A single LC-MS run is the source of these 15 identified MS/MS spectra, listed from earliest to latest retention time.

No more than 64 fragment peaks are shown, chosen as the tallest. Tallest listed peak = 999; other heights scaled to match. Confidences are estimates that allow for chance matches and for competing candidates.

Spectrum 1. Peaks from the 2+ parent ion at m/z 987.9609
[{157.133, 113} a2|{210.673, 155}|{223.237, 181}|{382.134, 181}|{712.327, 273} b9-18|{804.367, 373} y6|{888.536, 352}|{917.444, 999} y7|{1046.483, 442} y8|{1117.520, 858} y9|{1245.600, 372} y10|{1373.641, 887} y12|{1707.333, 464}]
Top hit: AIGSGSEGAQAELNNEYHK (0.90)
Modifications: none | Error: -0.3 ppm | Share of listed intensity explained: 76% | Source protein: Proteasome subunit alpha type (PUP2, Q59PZ1) | Protein positions: 171-189

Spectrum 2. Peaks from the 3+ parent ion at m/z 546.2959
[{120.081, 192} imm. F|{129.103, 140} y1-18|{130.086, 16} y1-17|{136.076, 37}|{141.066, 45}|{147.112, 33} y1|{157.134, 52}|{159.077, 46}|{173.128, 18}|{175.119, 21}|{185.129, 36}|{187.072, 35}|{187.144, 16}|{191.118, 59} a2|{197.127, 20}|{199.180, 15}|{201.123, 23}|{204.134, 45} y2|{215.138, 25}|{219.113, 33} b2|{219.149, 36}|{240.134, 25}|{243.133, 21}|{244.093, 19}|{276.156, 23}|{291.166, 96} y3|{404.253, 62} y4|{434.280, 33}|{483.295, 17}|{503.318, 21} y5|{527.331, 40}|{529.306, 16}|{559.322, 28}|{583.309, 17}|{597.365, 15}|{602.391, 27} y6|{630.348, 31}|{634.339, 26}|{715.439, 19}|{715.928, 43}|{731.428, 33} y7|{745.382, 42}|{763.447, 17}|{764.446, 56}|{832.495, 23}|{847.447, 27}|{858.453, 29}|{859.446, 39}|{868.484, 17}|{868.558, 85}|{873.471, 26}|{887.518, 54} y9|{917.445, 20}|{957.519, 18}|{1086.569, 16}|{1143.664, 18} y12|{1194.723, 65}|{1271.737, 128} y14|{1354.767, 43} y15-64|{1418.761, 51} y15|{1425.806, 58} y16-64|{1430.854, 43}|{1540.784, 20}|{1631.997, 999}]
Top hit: FAM[Oxidation]GAGAKGVEVVISGK (0.99)
Modifications: oxidation on M3 | Error: +0.3 ppm | Share of listed intensity explained: 32% | Source protein: Small ribosomal subunit protein uS3 (RPS3, A0A1D8PSV5) | Protein positions: 126-142

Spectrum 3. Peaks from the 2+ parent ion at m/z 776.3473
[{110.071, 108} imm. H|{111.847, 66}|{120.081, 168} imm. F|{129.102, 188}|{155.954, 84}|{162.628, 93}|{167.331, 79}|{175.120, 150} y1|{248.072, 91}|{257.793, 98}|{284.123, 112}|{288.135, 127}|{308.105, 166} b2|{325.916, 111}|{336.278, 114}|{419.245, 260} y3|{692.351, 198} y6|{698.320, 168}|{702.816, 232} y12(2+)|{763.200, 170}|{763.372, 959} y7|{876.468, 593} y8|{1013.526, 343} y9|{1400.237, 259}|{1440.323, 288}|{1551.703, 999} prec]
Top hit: FC[Carbamidomethyl]AC[Carbamidomethyl]HLATGDMLR (0.99)
Modifications: carbamidomethylation on C2 and carbamidomethylation on C4 | Error: +0.5 ppm | Share of listed intensity explained: 67% | Source protein: Adenylate kinase (ADK1, Q5A4Q1) | Protein positions: 57-69

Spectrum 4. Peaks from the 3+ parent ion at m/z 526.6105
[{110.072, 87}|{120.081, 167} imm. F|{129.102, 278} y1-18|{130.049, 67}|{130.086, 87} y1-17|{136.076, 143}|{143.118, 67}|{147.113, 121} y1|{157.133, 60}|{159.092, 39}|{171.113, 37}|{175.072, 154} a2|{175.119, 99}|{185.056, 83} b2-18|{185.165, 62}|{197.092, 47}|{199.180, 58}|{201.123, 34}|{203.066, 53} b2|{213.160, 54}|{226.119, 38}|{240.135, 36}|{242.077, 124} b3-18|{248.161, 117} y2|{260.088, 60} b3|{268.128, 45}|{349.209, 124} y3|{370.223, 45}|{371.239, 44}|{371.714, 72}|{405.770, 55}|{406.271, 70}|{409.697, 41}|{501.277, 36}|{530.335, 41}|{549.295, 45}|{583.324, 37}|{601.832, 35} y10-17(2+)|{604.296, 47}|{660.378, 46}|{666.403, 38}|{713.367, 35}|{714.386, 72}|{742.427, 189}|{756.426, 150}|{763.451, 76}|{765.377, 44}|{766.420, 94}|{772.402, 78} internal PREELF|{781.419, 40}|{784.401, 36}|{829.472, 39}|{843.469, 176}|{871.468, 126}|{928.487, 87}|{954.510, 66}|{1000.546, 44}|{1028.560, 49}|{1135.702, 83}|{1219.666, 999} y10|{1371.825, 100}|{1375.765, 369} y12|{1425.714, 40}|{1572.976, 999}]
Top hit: DSGVPREELFVTTK (0.90)
Modifications: none | Error: -0.0 ppm | Share of listed intensity explained: 41% | Source protein: Glycerol 2-dehydrogenase (NADP(+)) (GCY1, Q5ADT4) | Protein positions: 69-82

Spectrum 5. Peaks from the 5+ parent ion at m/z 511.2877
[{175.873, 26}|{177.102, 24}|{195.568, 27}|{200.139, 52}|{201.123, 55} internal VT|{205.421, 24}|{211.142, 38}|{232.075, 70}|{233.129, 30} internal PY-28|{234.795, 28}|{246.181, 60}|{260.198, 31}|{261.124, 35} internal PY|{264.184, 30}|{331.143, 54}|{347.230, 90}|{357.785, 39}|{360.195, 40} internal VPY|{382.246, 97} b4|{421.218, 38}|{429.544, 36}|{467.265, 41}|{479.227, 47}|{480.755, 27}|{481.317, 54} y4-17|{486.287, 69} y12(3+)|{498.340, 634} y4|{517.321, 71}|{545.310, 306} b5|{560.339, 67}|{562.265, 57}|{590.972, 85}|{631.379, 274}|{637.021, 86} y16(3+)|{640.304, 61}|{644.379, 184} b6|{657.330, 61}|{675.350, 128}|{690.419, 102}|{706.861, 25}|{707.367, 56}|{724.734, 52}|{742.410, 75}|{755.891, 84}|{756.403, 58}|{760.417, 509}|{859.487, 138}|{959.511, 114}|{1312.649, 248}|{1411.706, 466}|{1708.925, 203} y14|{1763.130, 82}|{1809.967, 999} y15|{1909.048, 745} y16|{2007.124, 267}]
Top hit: KGVPYVVTHDGRTIRYPDPLIR (0.90)
Modifications: none | Error: -0.1 ppm | Share of listed intensity explained: 48%

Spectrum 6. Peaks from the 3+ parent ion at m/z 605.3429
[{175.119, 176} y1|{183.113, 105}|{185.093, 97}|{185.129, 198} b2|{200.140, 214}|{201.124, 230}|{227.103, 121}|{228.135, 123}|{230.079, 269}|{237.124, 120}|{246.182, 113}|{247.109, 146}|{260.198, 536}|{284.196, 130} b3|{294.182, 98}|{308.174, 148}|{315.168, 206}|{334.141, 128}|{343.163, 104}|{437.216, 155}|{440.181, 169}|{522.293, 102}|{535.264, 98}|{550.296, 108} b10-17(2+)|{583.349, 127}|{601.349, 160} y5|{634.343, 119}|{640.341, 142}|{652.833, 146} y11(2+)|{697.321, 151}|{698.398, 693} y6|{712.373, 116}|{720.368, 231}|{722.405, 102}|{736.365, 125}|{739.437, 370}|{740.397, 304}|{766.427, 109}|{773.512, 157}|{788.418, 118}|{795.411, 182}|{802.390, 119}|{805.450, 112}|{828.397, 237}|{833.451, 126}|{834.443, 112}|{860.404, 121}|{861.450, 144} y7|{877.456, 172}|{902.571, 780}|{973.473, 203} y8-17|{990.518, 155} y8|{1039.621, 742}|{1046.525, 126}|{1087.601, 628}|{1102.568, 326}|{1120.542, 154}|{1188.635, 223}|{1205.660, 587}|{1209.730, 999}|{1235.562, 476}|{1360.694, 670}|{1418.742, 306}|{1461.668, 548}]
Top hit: LAVILGKEEYPQGQLR (0.90)
Modifications: none | Error: -1.6 ppm | Share of listed intensity explained: 14% | Source protein: Histidine--tRNA ligase, mitochondrial (HTS1, Q5AJX0) | Protein positions: 444-459
Likely co-fragmented peptide: GGDINIQDNEGDTPLHHVEDLK (4+), giving b3 230.079, y2 260.198, b4 343.163, y6 740.397, y7 877.456, y10 1188.635, y12 1360.694

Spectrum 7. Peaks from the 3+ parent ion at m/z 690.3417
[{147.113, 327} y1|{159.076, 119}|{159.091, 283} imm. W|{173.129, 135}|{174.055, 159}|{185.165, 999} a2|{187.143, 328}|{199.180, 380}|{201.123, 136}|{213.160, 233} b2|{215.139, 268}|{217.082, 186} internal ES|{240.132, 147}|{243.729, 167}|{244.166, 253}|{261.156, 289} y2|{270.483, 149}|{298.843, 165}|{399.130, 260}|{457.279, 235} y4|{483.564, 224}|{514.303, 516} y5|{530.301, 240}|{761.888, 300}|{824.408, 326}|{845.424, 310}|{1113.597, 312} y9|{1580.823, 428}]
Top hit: IVDESTSSHNIWWGPVNK (0.90)
Modifications: none | Error: +0.9 ppm | Share of listed intensity explained: 43%

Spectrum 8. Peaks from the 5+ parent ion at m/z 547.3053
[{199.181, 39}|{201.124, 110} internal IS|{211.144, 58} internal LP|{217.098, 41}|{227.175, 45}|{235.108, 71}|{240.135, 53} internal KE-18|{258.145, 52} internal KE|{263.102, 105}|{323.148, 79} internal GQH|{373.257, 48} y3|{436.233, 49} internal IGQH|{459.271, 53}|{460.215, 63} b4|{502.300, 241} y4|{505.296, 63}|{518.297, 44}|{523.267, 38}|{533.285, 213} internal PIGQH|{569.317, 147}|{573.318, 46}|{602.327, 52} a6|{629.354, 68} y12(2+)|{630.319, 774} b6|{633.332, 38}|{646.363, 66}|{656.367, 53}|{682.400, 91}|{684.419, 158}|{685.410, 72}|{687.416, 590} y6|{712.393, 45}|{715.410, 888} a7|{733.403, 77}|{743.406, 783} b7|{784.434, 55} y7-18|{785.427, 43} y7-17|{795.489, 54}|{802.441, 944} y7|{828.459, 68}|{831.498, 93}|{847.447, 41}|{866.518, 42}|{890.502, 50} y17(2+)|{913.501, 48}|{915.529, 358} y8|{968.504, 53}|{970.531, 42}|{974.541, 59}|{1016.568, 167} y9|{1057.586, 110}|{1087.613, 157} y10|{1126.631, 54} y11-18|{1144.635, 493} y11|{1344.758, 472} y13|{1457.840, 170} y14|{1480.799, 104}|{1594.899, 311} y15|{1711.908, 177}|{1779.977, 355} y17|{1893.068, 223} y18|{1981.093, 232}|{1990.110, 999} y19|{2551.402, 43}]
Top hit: STDRLGLPIGQHISIGATIDGKEVVR (0.99)
Modifications: none | Error: -2.9 ppm | Share of listed intensity explained: 78% | Source protein: NADH-cytochrome b5 reductase 1 (CBR1, Q59P03) | Protein positions: 78-103

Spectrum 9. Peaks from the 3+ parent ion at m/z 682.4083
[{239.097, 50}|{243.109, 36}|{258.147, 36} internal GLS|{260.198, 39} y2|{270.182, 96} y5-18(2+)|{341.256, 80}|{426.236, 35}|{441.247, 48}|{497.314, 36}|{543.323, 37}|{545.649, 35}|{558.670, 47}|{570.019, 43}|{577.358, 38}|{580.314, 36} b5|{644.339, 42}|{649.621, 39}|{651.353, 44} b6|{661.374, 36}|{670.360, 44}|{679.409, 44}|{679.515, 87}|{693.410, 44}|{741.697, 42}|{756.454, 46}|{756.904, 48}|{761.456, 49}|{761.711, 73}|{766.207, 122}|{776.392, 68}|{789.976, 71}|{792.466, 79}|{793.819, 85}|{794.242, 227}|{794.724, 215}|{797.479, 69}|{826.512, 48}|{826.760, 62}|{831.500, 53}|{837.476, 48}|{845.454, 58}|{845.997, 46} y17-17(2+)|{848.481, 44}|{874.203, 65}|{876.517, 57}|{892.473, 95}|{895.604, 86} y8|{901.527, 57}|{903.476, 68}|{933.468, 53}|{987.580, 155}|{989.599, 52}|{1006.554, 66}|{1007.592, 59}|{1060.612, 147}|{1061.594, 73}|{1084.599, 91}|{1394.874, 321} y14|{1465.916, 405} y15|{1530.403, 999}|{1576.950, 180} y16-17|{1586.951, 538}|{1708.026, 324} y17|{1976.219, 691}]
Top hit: [Gln->pyro-Glu]-QLINQAGGLSGKPLKPLSLK (0.90)
Modifications: cyclisation to pyroglutamate on the N-terminus | Error: -0.7 ppm | Share of listed intensity explained: 22% | Source protein: Dihydroorotate dehydrogenase (quinone), mitochondrial (URA9, Q874I4) | Protein positions: 345-364

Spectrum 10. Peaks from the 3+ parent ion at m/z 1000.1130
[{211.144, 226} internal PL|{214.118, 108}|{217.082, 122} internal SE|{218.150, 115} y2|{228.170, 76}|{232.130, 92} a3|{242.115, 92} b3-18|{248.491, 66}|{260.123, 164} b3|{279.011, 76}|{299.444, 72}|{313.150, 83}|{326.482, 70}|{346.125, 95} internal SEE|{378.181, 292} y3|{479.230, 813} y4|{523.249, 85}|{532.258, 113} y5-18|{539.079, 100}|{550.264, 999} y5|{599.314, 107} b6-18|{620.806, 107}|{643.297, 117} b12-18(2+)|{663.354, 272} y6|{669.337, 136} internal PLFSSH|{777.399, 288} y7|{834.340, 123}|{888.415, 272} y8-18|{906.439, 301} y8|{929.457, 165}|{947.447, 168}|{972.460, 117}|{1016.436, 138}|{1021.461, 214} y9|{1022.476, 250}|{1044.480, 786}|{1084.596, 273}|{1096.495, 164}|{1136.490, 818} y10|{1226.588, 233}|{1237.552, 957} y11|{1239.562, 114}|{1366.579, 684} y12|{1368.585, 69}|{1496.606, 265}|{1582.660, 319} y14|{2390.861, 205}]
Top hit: TGTPLFSSHM[Oxidation]LDLSEETDDENIATC[Carbamidomethyl]AK (0.99)
Modifications: oxidation on M10 and carbamidomethylation on C25 | Error: -1.6 ppm | Share of listed intensity explained: 66% | Source protein: Fructose-bisphosphate aldolase (FBA1, Q9URB4) | Protein positions: 133-159

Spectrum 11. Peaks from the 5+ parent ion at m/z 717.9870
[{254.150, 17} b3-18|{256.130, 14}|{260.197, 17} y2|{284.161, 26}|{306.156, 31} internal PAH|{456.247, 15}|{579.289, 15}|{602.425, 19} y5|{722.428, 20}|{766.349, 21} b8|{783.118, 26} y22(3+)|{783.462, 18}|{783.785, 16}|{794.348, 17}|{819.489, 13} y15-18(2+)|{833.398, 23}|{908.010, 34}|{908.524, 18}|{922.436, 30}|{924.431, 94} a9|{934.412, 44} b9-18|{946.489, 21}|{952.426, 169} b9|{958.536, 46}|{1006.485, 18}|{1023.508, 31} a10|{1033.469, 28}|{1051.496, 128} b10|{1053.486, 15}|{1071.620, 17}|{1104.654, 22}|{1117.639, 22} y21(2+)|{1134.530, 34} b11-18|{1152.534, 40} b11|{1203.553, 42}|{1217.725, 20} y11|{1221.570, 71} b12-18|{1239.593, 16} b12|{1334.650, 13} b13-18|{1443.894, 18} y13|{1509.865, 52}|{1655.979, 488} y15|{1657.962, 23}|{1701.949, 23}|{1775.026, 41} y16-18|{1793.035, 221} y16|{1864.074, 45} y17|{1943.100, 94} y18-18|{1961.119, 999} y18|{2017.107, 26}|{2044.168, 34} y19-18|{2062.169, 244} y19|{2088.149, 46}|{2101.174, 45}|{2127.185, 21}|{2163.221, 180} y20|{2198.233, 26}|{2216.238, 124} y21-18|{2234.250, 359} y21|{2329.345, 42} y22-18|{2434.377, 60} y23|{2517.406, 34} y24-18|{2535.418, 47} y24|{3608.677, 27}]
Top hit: GTLEGHNGWVTSLATTPAHPDLLLSGSRDKTLIK (0.99)
Modifications: none | Error: +1.0 ppm | Share of listed intensity explained: 84% | Source protein: Small ribosomal subunit protein RACK1 (ASC1, P83774) | Protein positions: 11-44

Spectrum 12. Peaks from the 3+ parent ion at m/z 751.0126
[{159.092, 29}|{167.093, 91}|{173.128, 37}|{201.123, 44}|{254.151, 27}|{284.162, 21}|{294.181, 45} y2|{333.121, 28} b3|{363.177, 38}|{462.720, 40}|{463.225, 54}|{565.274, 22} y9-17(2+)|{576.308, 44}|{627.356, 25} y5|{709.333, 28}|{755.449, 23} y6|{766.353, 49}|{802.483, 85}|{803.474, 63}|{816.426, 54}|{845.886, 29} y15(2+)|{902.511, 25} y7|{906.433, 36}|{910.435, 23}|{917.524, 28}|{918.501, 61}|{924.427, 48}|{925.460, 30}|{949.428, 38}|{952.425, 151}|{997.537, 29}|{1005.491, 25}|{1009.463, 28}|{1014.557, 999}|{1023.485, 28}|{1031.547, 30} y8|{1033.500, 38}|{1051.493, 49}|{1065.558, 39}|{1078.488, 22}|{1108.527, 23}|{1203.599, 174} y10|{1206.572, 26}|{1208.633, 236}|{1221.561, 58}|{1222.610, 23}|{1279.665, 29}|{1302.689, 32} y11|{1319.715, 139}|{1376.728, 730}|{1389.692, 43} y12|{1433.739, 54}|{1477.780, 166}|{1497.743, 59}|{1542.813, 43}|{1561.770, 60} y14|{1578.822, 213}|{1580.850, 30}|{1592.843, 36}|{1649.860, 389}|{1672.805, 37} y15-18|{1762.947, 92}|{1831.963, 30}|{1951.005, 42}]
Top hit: M[Oxidation]GQEVEGDSVGDEFKGYIFK (0.90)
Modifications: oxidation on M1 | Error: +0.4 ppm | Share of listed intensity explained: 11% | Source protein: Small ribosomal subunit protein eS6 (RPS6A, A0A1D8PL99) | Protein positions: 32-51

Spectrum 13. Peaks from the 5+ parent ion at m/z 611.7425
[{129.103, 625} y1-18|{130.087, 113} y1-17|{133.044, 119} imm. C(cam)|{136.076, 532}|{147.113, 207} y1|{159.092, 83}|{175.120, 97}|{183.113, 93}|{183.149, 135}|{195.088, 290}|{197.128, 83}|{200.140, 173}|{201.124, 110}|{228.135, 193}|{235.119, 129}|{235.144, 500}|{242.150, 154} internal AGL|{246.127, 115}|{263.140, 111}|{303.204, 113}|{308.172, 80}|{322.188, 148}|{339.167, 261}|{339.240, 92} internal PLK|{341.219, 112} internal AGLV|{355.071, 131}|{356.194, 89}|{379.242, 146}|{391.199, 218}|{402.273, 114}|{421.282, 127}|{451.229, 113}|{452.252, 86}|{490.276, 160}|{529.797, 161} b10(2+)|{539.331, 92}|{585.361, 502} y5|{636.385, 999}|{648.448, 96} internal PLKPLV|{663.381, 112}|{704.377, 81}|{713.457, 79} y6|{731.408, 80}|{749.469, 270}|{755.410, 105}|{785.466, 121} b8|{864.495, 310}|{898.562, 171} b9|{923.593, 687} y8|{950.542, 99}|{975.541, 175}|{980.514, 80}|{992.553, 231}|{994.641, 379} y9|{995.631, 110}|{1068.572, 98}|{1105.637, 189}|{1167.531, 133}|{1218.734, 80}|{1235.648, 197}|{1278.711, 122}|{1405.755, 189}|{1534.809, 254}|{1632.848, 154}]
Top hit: GGKKPGFIIC[Carbamidomethyl]ISNC[Carbamidomethyl]STAGLVAPLKPLVEK (0.90)
Modifications: carbamidomethylation on C10 and carbamidomethylation on C14 | Error: -0.3 ppm | Share of listed intensity explained: 30% | Source protein: Aspartate-semialdehyde dehydrogenase (HOM2, Q5ALM0) | Protein positions: 143-171
Likely co-fragmented peptide: YVQVQLLQDIPHVGVK (3+), giving b2 263.140, y3 303.204, b3 391.199, y4 402.273, y5 539.331, y6 636.385, b6 731.408, y7 749.469, y8 864.495, y9 992.553, y10 1105.637

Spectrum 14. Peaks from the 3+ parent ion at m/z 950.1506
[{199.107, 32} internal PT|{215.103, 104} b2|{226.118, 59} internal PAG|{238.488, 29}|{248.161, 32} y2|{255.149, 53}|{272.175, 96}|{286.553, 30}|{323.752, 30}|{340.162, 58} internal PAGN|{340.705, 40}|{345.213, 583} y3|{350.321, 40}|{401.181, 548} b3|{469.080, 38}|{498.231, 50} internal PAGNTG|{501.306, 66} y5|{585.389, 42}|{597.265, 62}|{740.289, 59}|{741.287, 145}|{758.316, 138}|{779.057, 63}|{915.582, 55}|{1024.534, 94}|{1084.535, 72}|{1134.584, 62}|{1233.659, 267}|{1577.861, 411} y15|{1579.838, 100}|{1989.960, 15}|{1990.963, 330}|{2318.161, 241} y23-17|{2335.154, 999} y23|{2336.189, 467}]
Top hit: DVWIPAGNTGMEPGKTSFFQALGVPTK (0.90)
Modifications: none | Error: +1.2 ppm | Share of listed intensity explained: 58% | Source protein: 60S acidic ribosomal protein P0 (RPP0, A0A1D8PQS0) | Protein positions: 118-144

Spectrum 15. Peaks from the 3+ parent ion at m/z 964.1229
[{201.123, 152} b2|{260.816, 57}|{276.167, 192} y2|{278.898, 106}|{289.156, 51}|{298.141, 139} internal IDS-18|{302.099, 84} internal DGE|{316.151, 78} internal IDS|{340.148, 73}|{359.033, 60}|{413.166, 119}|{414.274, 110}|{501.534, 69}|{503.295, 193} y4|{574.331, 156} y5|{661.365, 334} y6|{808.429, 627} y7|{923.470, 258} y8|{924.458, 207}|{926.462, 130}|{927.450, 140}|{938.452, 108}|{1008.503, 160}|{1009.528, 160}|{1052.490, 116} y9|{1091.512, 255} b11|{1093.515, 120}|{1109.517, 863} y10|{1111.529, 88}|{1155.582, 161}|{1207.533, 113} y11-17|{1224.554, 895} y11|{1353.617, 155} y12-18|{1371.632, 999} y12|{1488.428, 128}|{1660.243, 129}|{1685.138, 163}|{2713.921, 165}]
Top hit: SLSSGTQTTVEIDSLFDGEDFSANITR (0.90)
Modifications: none | Error: -1.6 ppm | Share of listed intensity explained: 69% | Source protein: Hsp70 chaperone Ssb (SSB1, Q5A397) | Protein positions: 276-302

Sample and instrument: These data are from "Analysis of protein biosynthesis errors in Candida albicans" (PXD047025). Sample source (organism): Candida albicans. The study develops mass spectrometry and bioinformatics pipelines to detect low-level amino acid misincorporation across the Candida albicans proteome. It compares a wild-type strain with an engineered strain that misincorporates leucine at high levels at CUG codons. Each lysate was split into 8 gel fractions, and the fractions were reinjected using exclusion lists. enzyme=trypsin. Instrument = Q Exactive.